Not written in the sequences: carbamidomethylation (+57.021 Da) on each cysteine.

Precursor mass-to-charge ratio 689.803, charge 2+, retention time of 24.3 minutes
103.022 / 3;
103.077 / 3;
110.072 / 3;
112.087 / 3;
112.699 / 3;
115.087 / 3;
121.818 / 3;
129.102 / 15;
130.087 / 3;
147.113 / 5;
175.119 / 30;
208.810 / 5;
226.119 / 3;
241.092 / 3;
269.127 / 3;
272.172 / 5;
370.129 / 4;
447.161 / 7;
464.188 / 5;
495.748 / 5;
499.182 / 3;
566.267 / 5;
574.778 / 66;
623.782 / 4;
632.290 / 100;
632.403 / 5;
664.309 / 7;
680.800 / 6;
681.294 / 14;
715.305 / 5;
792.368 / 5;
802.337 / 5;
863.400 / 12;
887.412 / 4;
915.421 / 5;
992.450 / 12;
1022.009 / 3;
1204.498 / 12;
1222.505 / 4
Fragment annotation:
| m/z | ion |
|---|---|
| 632.29 | y10++ |
| 574.78 | y9++ |
| 175.12 | y1 |
| 681.29 | precursor-NH3++ |
| 992.45 | y8 |
| 863.40 | y7 |
| 1204.50 | b10 |
| 447.16 | y3-NH3 |
| 664.31 | y5 |
| 680.80 | precursor-H2O++ |
| 915.42 | b8 |
| 715.31 | b6 |
| 802.34 | b7 |
| 792.37 | y6 |
| 566.27 | y9-NH3++ |
| 464.19 | y3 |
| 623.78 | y10-NH3++ |
| 499.18 | b4-NH3 |
| 112.09 | imm. R-NH3 |
ID: DDREAQSICER
Probability: 0.99
Could also be: none in contention
Calculated monoisotopic mass: 1377.5943 Da; Explained intensity: 78%; Backbone bonds with an ion: 9 of 10; Observed mass: 1377.591 Da; Residues the ladder does not order: C9-E10

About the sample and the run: The specimen is from Homo sapiens. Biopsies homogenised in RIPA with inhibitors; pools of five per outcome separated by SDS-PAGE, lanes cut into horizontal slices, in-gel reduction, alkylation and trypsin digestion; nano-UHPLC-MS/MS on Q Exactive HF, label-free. Sample details: run type: fraction series; material: kidney cortex biopsy, pooled; fraction: gel slice 08. Cleavage enzyme: trypsin. The instrument in this experiment was Q Exactive HF.